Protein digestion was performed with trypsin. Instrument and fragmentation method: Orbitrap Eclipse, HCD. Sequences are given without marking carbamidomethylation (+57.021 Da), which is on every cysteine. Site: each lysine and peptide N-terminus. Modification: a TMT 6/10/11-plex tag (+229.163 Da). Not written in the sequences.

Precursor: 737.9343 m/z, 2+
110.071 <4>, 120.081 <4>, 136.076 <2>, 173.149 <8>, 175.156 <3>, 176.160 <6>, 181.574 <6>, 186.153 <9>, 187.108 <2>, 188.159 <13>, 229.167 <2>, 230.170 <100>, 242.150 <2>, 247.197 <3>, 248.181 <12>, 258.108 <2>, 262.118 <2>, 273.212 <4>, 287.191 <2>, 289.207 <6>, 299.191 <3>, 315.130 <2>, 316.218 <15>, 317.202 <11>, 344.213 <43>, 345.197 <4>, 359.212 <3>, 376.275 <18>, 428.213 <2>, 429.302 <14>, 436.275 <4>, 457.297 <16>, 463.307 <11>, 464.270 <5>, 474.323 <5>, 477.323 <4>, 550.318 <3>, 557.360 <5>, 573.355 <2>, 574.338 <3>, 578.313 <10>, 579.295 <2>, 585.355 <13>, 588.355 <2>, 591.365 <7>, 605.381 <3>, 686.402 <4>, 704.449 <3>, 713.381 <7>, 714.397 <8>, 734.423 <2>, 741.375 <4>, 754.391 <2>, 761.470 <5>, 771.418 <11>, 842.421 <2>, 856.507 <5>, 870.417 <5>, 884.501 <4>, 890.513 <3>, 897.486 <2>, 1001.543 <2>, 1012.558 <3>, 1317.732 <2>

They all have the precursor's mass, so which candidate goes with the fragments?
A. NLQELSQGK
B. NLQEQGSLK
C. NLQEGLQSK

C: NLQEGLQSK. The counts of b and y ions that match are 7 for A, 7 for B and 13 for C.

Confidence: very high
Peak assignments: 376.275 [y1]; 463.307 [y2]; 591.365 [y3]; 704.449 [y4]; 761.470 [y5]; 890.513 [y6]; 344.213 [b1]; 457.297 [b2]; 585.355 [b3]; 714.397 [b4]; 771.418 [b5]; 884.501 [b6]; 1012.558 [b7]; 573.355 [y3-H2O]; 574.338 [y3-NH3]; 1001.543 [y7-NH3]; 754.391 [b5-NH3]; 316.218 [a1]; 429.302 [a2]; 557.360 [a3]; 686.402 [a4]; 856.507 [a6]; 315.130 [QEG internal]; 428.213 [LQEG internal]; 230.170 [tag ion]
Looks chimeric with: SFNYEQTK, charge 2, m/z 737.90; its peaks: 464.270 [b2]; 477.323 [y2]; 578.313 [b3]; 605.381 [y3]; 734.423 [y4]; 741.375 [b4]; 870.417 [b5]; 897.486 [y5]